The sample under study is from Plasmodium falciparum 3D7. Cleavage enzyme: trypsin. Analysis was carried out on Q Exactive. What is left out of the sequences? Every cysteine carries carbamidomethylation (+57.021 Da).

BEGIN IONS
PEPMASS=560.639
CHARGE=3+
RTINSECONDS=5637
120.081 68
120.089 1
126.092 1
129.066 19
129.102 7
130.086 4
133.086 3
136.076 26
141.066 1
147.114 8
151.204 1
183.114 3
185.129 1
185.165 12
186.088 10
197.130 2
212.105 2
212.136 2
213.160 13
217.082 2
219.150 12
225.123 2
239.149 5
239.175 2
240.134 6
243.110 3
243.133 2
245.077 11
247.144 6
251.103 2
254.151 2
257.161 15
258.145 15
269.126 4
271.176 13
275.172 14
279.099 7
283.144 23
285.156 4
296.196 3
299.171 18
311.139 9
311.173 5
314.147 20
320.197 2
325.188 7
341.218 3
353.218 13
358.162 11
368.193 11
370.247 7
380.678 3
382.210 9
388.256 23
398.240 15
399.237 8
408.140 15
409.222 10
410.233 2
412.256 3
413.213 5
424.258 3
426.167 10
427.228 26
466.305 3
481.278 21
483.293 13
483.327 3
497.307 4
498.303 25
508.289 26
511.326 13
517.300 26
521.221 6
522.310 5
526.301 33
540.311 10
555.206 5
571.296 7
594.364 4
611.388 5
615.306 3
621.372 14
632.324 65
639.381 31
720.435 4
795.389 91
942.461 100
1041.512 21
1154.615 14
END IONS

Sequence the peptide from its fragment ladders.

Charge 3+ and m/z 560.639 put the neutral mass of the precursor at 1678.895 Da.

y ladder, starting at 19.018 for water plus a proton, read from the C-terminus:
y1 147.114: +128.096 = K
y2 275.172: +128.058 = Q
y3 388.256: +113.084 = L/I
y4 517.300: +129.044 = E
y5 632.324: +115.024 = D
y6 795.389: +163.065 = Y
y7 942.461: +147.072 = F
y9 1154.615: +212.154 = possibly L/I + V (order not shown)
What is left from the last y ion to MH+: 525.29 = residues not identified by this step

b-ion ladder, read starting at the N-terminus, from a single proton (1.007):
b? 129.066: +128.059 = possibly Q, or A + G (order not shown)
b? 186.088: +57.022 = G
b? 243.110: +57.022 = G
b? 314.147: +71.037 = A
b? 427.228: +113.081 = L/I
b? 526.301: +99.073 = V
b? 639.381: +113.080 = L/I

Across the two ladders, b 639.381 to the complement of y 942.461: 99.07 = V

That gives <128.059>GGALVLVFYDELQK; these steps do not settle the rest. Each L may be isoleucine.

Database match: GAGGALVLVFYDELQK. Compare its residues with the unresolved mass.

128.059 = GA (calculated 128.059)
The whole peptide comes to 1678.893 Da, against 1678.895 measured.

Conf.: confident, 99%
What each peak is: {"imm. F": 120.081, "b2": 129.066, "y1-H2O": 129.102, "y1-NH3": 130.086, "imm. Y": 136.076, "y1": 147.114, "int(AL)": 185.129, "int(LV-CO)": 185.165, "b3": 186.088, "int(LV)": 213.160, "int(DE-CO)": 217.082, "int(VF-CO)": 219.150, "int(EL-H2O)": 225.123, "b4": 243.110, "int(EL)": 243.133, "int(DE)": 245.077, "int(VF)": 247.144, "int(YD-CO)": 251.103, "y2-H2O": 257.161, "y2-NH3": 258.145, "y2": 275.172, "int(YD)": 279.099, "int(FY-CO)": 283.144, "int(GGAL)": 299.171, "int(FY)": 311.139, "b5": 314.147, "int(GALV)": 341.218, "int(DEL)": 358.162, "y3-H2O": 370.247, "y3": 388.256, "a6": 399.237, "int(YDE)": 408.140, "b6-H2O": 409.222, "int(FYD)": 426.167, "b6": 427.228, "a7": 498.303, "b7-H2O": 508.289, "y4": 517.300, "b7": 526.301, "a8": 611.388, "y5-NH3": 615.306, "b8-H2O": 621.372, "y5": 632.324, "b8": 639.381, "b9-H2O": 720.435, "y6": 795.389, "y7": 942.461, "y9": 1154.615}